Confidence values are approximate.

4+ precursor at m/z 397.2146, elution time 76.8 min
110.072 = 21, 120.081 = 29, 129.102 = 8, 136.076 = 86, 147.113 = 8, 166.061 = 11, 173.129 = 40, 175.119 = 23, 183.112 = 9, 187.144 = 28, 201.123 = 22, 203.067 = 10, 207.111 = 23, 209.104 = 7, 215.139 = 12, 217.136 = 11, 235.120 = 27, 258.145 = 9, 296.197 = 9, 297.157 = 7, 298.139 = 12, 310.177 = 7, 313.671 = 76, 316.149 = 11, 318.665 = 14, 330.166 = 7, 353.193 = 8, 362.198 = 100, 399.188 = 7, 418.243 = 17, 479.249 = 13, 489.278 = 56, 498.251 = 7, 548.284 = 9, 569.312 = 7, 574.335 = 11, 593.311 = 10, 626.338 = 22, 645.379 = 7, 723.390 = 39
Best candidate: VTLDSLYAPHAGK[Carboxymethyl]R (confidence 75%)
Interpreted peaks: 110.07 immonium H, 136.08 immonium Y, 173.13 a2, 175.12 y1, 183.11 b2-H2O, 187.14 internal-TL-CO, 201.12 b2, 203.07 internal-DS, 209.10 internal-HA, 215.14 internal-TL, 235.12 internal-PH, 296.20 b3-H2O, 298.14 internal-LDS-H2O, 313.67 y5^2, 316.15 internal-LDS, 330.17 internal-TLD, 362.20 y6^2, 418.24 y3, 479.25 y8^2, 489.28 y4, 498.25 b5-H2O, 626.34 y5, 723.39 y6

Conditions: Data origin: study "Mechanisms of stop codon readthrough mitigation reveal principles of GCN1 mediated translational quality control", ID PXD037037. Organisms in this study: Caenorhabditis elegans and Homo sapiens. enzyme=trypsin. The instrument was Q Exactive HF, and the fragmentation method was HCD.